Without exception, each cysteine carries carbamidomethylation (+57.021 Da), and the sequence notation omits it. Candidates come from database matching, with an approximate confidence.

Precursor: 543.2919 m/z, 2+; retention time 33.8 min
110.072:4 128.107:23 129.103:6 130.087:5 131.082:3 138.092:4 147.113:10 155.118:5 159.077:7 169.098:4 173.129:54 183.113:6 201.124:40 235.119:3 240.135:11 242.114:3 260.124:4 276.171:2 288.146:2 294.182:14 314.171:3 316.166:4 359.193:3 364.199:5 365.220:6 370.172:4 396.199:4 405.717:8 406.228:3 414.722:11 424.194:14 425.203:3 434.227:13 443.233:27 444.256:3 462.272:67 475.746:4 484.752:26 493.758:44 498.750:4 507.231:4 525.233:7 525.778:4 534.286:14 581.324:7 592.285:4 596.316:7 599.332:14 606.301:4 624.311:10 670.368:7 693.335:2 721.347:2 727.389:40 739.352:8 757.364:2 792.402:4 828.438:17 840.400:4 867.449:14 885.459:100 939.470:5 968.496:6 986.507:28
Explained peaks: y1 147.113, y2 294.182, y3 365.220, y4 462.272, y5 599.332, y6 670.368, y7 727.389, y7 2+ 364.199, y8 828.438, y8 2+ 414.722, y9 885.459, y9 2+ 443.233, y10 986.507, y10 2+ 493.758, b2 201.124, b4 359.193, b7 624.311, b9 792.402, b10 939.470, y1-H2O 129.103, y1-NH3 130.087, y2-H2O 276.171, y8-H2O 2+ 405.717, y9-H2O 867.449, y9-H2O 2+ 434.227, y10-H2O 968.496, y10-H2O 2+ 484.752, b2-H2O 183.113, b3-H2O 240.135, b7-H2O 606.301, a2 173.129, a7 596.316, precursor-H2O 2+ 534.286, internal TG-CO 131.082, internal TG 159.077, internal PA 169.098, internal HP 235.119, internal TGT-H2O 242.114, internal TGT 260.124, internal PAF 316.166, immonium H 110.072
Peptide matches:
* VTGTGAHPAFK - very high
Monoisotopic mass: 1084.5665 Da; Cleavages seen: 10 of 10; Source protein: Glutathione peroxidase 7 (GPX7, Q96SL4); Protein positions: 120-130; Precursor neutral mass: 1084.569 Da; Stretches of unproven order: none

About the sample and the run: Material from Homo sapiens was analysed. Frag. method: HCD.